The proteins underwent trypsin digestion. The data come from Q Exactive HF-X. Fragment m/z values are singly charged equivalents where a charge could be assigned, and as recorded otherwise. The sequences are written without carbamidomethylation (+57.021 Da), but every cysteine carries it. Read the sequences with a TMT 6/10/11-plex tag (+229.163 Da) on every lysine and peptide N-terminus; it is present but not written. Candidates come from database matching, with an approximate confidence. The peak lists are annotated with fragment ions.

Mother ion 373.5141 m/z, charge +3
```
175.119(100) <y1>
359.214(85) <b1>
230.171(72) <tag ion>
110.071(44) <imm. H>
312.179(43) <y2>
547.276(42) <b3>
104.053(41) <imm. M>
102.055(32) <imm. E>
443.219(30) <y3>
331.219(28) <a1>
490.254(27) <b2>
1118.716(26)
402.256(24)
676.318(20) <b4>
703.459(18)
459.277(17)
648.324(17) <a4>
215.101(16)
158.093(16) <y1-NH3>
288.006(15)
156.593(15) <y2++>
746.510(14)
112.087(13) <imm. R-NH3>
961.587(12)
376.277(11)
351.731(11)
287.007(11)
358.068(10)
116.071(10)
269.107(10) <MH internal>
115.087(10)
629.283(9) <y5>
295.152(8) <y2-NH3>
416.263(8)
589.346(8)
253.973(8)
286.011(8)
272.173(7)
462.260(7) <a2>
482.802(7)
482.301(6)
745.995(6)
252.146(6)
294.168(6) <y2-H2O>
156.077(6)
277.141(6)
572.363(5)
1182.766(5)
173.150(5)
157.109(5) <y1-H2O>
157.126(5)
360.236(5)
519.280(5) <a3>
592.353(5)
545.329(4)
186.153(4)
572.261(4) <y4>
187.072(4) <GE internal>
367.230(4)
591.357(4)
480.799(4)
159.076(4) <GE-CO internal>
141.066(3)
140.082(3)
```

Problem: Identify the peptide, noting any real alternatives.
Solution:
* EMGEMHR (confidence 0.99)

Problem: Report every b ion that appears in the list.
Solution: b1, b2, b3 and b4.

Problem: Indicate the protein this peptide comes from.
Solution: Epithelial cell adhesion molecule (EPCAM, P16422), residues 304 to 310.

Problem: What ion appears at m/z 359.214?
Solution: The peak at m/z 359.214 is the ion b1, which here means the first residue (E), charge 1+.

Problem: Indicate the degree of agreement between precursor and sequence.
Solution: Against the calculated m/z of 373.5143, the error is -0.6 ppm.